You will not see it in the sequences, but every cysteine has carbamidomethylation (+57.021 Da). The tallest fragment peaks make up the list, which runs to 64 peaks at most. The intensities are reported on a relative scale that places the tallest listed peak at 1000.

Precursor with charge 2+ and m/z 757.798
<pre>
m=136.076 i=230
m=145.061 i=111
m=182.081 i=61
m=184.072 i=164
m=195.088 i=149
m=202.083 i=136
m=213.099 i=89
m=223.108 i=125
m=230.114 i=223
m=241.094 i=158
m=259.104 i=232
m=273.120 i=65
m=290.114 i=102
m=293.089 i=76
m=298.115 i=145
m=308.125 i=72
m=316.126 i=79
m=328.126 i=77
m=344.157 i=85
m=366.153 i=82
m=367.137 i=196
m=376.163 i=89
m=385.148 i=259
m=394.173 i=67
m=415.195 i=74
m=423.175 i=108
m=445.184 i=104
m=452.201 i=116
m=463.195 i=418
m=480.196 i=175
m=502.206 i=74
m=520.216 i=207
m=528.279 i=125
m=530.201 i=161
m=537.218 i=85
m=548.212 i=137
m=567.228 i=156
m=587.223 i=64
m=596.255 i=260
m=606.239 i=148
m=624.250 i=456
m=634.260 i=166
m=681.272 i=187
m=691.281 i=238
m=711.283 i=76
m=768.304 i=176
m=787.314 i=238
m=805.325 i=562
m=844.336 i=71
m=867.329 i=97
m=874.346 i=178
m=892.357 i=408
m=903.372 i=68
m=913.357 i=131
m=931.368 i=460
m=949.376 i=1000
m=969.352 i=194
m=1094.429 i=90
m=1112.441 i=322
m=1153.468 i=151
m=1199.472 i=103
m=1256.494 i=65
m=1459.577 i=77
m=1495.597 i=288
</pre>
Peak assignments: y1+ +Y 182.081 | y4+ +HGS 463.195 | y5+ +G 520.216 | y7+ +GG 634.260 | y8+ +G 691.281 | y10+ +GG 805.325 | y11+ +S 892.357 | y12+ +G 949.376 | y13+ +Y 1112.441 | y14+ +S 1199.472 | y15+ +G 1256.494 | b2+ +GS 145.061 | b3+ +G 202.083 | b4+ +G 259.104 | b5+ +G 316.126 | y3-H2O+ 308.125 | y4-H2O+ 445.184 | y5-H2O+ 502.206 | y10-H2O+ 787.314 | y11-H2O+ 874.346 | y12-H2O+ 931.368 | y13-H2O+ 1094.429 | b3-H2O+ 184.072 | b4-H2O+ 241.094 | b5-H2O+ 298.115 | b6-H2O+ 385.148 | b7-H2O+ 548.212 | internal GH 195.088 | Imm-Y 136.076
Proposed peptide: GSGGGSYGSGGGGGGHGSY (very high, 99%)
Mods: none
Molecular formula: C60H83N21O26
Theoretical neutral mass: 1513.5818 Da
Backbone bonds with an ion: 13 of 18
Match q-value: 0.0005
Taxon: Homo sapiens
Measured neutral mass: 1513.581 Da

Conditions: The sample was prepared from Caenorhabditis elegans. Conditions of this sample: strain: syp-4::ha(ie29); gfp::cosa-1(meIs8); genotype: HA-tagged SYP-4, GFP-tagged COSA-1; material: meiotic nuclei from germline; time: young adult (48 hours after L1); medium: peptone-enriched nematode growth medium with E. coli OP50; treatment: bait: anti-HA antibody (SYP-4::HA); extract: anti-HA immunoprecipitation, in-gel digestion. Digest: chymotrypsin.